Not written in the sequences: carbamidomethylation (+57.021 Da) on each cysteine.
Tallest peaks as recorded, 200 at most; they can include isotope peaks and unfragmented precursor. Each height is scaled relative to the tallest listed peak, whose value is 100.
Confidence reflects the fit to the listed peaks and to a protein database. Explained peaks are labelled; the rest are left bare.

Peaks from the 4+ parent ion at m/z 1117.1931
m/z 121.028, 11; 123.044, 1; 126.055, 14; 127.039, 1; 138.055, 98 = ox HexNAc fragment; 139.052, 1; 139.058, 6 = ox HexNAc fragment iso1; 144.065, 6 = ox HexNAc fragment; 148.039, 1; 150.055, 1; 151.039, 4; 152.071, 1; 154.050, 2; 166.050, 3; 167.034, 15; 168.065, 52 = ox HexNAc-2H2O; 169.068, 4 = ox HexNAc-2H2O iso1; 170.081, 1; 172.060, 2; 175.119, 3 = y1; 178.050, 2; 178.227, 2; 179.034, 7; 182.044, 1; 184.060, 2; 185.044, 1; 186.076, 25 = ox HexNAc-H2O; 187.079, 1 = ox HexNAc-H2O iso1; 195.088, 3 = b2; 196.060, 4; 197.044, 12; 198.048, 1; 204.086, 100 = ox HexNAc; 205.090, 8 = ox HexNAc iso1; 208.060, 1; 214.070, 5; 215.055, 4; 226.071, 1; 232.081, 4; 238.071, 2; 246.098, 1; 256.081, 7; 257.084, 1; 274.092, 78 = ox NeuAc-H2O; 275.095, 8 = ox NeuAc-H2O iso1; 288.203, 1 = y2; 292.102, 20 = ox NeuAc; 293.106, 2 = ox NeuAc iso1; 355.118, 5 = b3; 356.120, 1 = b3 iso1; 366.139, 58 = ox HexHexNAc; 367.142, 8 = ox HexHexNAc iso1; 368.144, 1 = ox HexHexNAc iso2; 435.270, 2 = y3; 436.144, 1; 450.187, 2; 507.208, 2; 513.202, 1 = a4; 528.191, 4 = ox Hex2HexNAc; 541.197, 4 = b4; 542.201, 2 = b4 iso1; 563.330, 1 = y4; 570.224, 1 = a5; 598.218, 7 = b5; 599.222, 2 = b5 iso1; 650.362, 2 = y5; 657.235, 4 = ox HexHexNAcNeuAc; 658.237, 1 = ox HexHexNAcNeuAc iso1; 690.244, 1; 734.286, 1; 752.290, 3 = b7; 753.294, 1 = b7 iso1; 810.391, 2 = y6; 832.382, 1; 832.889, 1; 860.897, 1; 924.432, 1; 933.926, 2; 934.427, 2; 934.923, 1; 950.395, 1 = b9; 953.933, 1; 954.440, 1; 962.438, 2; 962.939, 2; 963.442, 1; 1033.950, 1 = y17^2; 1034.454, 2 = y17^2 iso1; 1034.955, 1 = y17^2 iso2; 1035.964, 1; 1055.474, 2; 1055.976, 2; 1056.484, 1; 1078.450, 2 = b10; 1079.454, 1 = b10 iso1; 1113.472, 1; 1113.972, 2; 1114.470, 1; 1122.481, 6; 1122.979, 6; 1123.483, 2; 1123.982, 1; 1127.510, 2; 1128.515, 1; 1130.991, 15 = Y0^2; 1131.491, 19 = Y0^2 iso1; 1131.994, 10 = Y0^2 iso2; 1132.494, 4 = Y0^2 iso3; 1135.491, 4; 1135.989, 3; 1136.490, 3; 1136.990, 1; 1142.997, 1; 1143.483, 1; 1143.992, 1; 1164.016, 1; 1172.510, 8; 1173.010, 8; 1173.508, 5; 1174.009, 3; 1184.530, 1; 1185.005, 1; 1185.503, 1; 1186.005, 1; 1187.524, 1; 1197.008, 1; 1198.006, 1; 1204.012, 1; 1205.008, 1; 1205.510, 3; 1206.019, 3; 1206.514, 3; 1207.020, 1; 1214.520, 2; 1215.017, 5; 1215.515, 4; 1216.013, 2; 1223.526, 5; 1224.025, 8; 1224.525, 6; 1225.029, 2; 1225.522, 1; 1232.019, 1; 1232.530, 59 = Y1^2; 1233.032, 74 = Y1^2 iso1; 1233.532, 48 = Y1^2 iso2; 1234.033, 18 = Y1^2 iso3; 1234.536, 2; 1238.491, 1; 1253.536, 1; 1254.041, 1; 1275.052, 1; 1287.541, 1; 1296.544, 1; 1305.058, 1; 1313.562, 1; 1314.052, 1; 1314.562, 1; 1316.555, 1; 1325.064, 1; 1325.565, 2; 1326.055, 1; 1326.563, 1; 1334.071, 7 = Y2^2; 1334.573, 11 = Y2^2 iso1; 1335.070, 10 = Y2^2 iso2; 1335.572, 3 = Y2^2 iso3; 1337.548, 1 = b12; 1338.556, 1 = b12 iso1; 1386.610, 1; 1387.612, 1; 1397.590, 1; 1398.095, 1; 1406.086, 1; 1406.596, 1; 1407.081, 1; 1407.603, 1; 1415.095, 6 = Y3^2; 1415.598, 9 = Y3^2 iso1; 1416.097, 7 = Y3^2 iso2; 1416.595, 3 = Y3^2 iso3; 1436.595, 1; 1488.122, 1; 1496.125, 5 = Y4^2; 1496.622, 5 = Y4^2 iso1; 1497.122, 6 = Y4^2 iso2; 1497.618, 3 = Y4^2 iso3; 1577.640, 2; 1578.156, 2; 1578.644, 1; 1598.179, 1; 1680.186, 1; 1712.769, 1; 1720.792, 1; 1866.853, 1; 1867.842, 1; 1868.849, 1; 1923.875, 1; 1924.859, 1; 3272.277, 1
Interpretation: GHCWGPGPTQCVN[+2204.7724]CSQFLR (fairly high)
PTMs: an N-glycan of composition HexNAc4Hex5NeuAc2 on N13; Theoretical neutral mass: 4464.7449 Da; Bonds covered: 14 of 18; Order taken from the database: G1-H2, P6-G7, P8-T9, C11-V12

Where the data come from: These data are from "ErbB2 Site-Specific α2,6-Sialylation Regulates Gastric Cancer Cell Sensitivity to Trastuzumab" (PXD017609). The biological source of the sample is Homo sapiens. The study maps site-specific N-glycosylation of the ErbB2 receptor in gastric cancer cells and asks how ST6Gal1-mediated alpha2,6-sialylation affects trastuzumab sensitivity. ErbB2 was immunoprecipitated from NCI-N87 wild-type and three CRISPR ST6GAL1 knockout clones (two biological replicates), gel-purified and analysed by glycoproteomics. Protease: trypsin. Instrument used: Orbitrap Fusion. Fragmentation used: HCD.